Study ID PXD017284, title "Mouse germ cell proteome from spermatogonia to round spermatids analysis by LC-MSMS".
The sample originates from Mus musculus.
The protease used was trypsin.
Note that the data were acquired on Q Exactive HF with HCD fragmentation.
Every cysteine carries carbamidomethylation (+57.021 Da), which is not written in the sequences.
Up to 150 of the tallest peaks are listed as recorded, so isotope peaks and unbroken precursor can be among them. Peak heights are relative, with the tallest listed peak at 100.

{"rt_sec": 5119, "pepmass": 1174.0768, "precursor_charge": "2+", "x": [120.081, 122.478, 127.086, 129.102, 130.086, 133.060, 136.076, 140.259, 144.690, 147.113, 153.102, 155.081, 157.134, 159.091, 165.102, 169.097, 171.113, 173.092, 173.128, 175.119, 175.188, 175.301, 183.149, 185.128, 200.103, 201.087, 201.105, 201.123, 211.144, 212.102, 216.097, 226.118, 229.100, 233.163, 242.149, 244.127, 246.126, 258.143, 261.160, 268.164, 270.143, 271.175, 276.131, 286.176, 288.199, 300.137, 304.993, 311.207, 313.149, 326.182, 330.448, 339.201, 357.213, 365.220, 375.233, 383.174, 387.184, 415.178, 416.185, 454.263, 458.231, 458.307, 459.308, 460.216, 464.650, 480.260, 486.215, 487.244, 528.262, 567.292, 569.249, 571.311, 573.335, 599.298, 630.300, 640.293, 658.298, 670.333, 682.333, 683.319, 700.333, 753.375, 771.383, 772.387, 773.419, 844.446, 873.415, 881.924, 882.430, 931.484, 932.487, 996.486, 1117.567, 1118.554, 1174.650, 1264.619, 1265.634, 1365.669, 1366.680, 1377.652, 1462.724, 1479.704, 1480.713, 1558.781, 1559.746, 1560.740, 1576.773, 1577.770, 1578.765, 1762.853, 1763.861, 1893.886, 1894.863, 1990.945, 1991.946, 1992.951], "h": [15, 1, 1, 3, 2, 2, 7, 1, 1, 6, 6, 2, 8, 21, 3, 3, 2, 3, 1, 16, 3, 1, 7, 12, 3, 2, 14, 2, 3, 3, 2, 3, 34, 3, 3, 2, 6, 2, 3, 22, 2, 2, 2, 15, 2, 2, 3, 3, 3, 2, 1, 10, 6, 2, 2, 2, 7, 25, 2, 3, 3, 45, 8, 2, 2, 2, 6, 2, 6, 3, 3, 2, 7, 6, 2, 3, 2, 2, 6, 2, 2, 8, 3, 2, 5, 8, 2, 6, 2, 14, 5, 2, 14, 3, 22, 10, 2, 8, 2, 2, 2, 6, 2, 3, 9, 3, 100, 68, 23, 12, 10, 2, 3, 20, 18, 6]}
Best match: IATAPMWPNTFWSAAEDGLIR, probability 99%
Backbone bonds with an ion: 17 of 20; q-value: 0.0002; Neutral mass: 2346.139 Da
Peak identities: 120.08 Imm-F; 155.08 internal AT-18; 157.13 a2; 159.09 Imm-W; 169.10 internal AP; 171.11 internal GL; 173.09 internal AT; 175.12 y1; 185.13 b2; 201.09 internal AE; 201.11 internal PM-28; 212.10 internal PN; 216.10 internal NT; 226.12 internal ATA-18; 229.10 internal PM; 244.13 internal ATA; 268.16 b3-18; 270.14 internal TAP; 271.18 y2-17; 286.18 b3; 288.20 y2; 300.14 internal APM; 313.15 internal PNT; 339.20 b4-18; 357.21 b4; 415.18 internal PMW; 416.19 internal PMW+i; 454.26 b5; 458.31 y4; 459.31 y4+i; 460.22 internal PNTF; 486.22 internal APMW; 567.29 b6-18; 573.34 y5; 753.38 b7-18; 771.38 b7; 772.39 b7+i; 773.42 y7; 844.45 y8; 873.42 y15-17(2+); 881.92 y15(2+); 882.43 y15(2+)+i; 931.48 y9; 932.49 y9+i; 1117.57 y10; 1264.62 y11; 1365.67 y12; 1366.68 y12+i; 1479.70 y13; 1480.71 y13+i; 1558.78 y14-18; 1559.75 y14-17; 1560.74 y14-17+i; 1576.77 y14; 1577.77 y14+i; 1578.77 y14+2i; 1762.85 y15; 1763.86 y15+i; 1893.89 y16; 1990.95 y17; 1991.95 y17+i; 1992.95 y17+2i